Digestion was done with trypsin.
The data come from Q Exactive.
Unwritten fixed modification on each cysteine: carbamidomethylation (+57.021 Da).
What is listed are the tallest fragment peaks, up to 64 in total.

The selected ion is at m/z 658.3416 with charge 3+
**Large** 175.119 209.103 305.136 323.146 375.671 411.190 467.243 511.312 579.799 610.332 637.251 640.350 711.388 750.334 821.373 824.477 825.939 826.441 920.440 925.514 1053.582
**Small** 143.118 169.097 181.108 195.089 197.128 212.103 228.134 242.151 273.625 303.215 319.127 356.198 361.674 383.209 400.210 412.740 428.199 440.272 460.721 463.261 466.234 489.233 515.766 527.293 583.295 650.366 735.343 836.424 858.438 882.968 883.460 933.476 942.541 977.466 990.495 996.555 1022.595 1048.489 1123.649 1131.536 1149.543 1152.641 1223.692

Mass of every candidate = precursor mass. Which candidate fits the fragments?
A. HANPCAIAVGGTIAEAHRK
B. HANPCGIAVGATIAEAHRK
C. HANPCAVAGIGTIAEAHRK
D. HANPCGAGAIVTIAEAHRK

Candidate B.

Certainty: very strong
Annotation: {"303.215": "y2", "440.272": "y3", "511.312": "y4", "640.350": "y5", "711.388": "y6", "356.198": "y6++", "824.477": "y7", "412.740": "y7++", "925.514": "y8", "463.261": "y8++", "996.555": "y9", "1053.582": "y10", "527.293": "y10++", "1152.641": "y11", "1223.692": "y12", "825.939": "y16++", "882.968": "y17++", "209.103": "b2", "323.146": "b3", "637.251": "b6", "319.127": "b6++", "750.334": "b7", "375.671": "b7++", "821.373": "b8", "411.190": "b8++", "920.440": "b9", "460.721": "b9++", "977.466": "b10", "489.233": "b10++", "1048.489": "b11", "1149.543": "b12", "305.136": "b3-H2O", "1131.536": "b12-H2O", "181.108": "a2", "212.103": "int. NP", "228.134": "int. AVG", "242.151": "int. GIA", "428.199": "int. PCGI", "826.441": "y16++ iso1"}
Likely co-fragmented peptide: GTPAGPPEPPGSPR, 2+, precursor 658.83. Ions: y1 175.119, y6 610.332, y8 836.424, y9 933.476, y10 990.495